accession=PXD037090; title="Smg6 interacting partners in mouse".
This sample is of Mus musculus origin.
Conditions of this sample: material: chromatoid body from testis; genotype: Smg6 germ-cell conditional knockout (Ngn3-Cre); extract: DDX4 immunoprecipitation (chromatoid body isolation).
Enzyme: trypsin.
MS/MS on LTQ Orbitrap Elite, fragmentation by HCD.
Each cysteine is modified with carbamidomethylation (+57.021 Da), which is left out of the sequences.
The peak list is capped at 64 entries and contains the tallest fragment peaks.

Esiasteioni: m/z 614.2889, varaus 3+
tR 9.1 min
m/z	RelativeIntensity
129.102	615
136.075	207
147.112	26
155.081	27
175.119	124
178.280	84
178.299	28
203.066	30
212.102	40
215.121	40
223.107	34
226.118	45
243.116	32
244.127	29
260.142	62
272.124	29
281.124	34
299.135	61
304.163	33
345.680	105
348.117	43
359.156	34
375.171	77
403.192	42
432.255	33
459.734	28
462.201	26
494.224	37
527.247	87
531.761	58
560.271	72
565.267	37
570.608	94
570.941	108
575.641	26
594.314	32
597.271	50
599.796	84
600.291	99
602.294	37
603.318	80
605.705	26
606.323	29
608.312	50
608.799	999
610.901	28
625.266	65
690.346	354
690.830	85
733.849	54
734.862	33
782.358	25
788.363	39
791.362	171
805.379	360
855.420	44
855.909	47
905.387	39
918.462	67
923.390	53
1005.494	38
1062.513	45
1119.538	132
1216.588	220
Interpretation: MKDSYPGGSIDSGNKER (prob. 99%)
Modifications: none | Monoisotopic mass: 1839.8421 Da | Mass error: +1.5 ppm | Share of listed intensity explained: 74% | Source protein: Disintegrin and metalloproteinase domain-containing protein 2 (Adam2, Q60718) | Position in protein: 650-666 | Measured neutral mass: 1839.845 Da | Stretches of unproven order: G13-N14
What each peak is: 175.119 y1, 304.163 y2, 432.255 y3, 603.318 y5, 690.346 y6, 345.680 y6++, 805.379 y7, 403.192 y7++, 918.462 y8, 459.734 y8++, 1005.494 y9, 1062.513 y10, 531.761 y10++, 1119.538 y11, 560.271 y11++, 1216.588 y12, 608.799 y12++, 733.849 y14++, 791.362 y15++, 570.608 y16+++, 260.142 b2, 375.171 b3, 462.201 b4, 625.266 b5, 923.390 b9, 599.796 y12-H2O++, 600.291 y12-NH3++, 782.358 y15-H2O++, 243.116 b2-NH3, 905.387 b9-H2O, 597.271 a5, 155.081 internal PG, 203.066 internal DS, 212.102 internal PGG, 244.127 internal KD, 299.135 internal PGGS, 494.224 internal KDSY, 527.247 internal PGGSID, 136.075 Imm-Y, 570.941 y16+++ 13C